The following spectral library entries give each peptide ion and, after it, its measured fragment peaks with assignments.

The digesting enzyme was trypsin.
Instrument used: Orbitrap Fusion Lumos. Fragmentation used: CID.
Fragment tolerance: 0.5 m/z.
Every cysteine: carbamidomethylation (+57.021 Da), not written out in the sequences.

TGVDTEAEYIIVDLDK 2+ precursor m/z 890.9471
341.0 12, 342.1 5, 355.1 11, 356.1 6, 373.2 16 = b4, 375.2 18 = y3,
426.9 4, 429.1 18, 430.1 10, 431.1 10, 439.2 4, 456.1 6 = b5-H2O,
474.3 8 = b5, 490.2 64 = y4, 491.3 7 = y4 isotope, 504.3 4, 557.2 4, 567.2 9,
575.2 5, 585.3 26 = b6-H2O, 586.4 5 = b6-H2O isotope, 589.4 53 = y5, 590.4 18 = y5 isotope, 603.4 19 = b6,
604.3 6 = b6 isotope, 656.3 20 = b7-H2O, 674.3 14 = b7, 689.6 10, 690.4 5, 702.4 91 = y6,
703.4 15 = y6 isotope, 753.6 4, 782.7 5, 783.4 15, 784.1 7, 785.3 27 = b8-H2O,
786.4 12 = b8-H2O isotope, 802.8 5, 803.5 21, 804.3 9, 812.0 8 = y14++, 815.5 48 = y7,
816.5 11 = y7 isotope, 834.1 4, 835.2 5, 849.5 4, 851.7 4, 853.0 4,
859.0 4, 859.8 6, 863.0 7, 864.6 7, 866.8 4, 871.6 7,
873.0 28, 873.9 16, 874.9 8, 882.1 53 = prec-H2O++, 948.5 16 = b9-H2O, 949.3 7 = b9-H2O isotope,
966.4 26 = b9, 967.4 11 = b9 isotope, 978.5 76 = y8, 979.5 35 = y8 isotope, 1034.4 5, 1047.5 6,
1061.5 16 = b10-H2O, 1062.4 9 = b10-H2O isotope, 1079.5 52 = b10, 1080.5 13 = b10 isotope, 1089.6 4 = y9-H2O, 1107.7 66 = y9,
1108.6 28 = y9 isotope, 1109.6 5, 1174.6 4 = b11-H2O, 1175.5 5, 1178.6 100 = y10, 1179.6 49 = y10 isotope,
1180.3 8, 1192.6 42 = b11, 1193.6 13 = b11 isotope, 1273.6 10 = b12-H2O, 1291.6 42 = b12, 1292.7 19 = b12 isotope,
1307.7 48 = y11, 1308.7 32 = y11 isotope, 1377.7 5, 1378.7 6 = a13, 1379.7 7, 1380.7 4,
1390.7 4 = y12-H2O, 1406.7 9 = b13, 1407.6 5 = b13 isotope, 1408.7 25 = y12, 1409.7 21 = y12 isotope, 1505.7 5 = y13-H2O,
1506.8 4, 1519.8 6 = b14, 1523.7 34 = y13, 1524.8 28 = y13 isotope
Confidence: confident